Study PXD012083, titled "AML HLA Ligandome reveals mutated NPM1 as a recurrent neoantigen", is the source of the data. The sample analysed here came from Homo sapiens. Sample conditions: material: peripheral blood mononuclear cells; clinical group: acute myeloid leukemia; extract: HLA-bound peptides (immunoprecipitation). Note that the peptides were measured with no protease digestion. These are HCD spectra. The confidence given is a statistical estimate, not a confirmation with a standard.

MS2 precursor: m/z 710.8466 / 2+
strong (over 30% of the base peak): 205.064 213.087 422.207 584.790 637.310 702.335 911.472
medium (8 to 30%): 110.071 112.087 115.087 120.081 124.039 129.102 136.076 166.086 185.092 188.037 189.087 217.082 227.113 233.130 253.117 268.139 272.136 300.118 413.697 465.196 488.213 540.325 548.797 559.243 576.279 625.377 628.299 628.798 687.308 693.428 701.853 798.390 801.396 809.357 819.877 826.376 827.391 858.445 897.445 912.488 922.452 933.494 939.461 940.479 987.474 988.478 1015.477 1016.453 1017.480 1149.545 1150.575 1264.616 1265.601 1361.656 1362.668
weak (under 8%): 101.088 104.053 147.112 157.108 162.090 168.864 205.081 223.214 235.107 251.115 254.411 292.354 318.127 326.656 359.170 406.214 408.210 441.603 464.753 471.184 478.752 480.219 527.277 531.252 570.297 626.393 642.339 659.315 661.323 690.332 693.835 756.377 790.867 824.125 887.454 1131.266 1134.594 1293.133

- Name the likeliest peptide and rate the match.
  RDSEAQRLPDSF
How sure: firm

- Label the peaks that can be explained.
  b_10^2+ 584.79; parent-17^2+ 702.34; b_7^2+ 422.21; b_7-17 826.38; b_8-17 939.46; b_5 559.24; y_10 1149.55; b_4 488.21; y_4 465.20; b_2 272.14; internal PDS 300.12; b_10-17^2+ 576.28; y_1 166.09; y_8 933.49; b_6 687.31; parent-18^2+ 701.85; b_7-17^2+ 413.70; b_10-18 1150.58; b_11^2+ 628.30; immonium F 120.08; y_2 253.12; immonium R-17 112.09; a_5 531.25; y_2-18 235.11; b_8^2+ 478.75; a_6 659.32; b_3 359.17; b_4-17 471.18; b_9^2+ 527.28

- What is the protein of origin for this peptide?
  Stomatin (STOM, P27105), residues 8 to 19.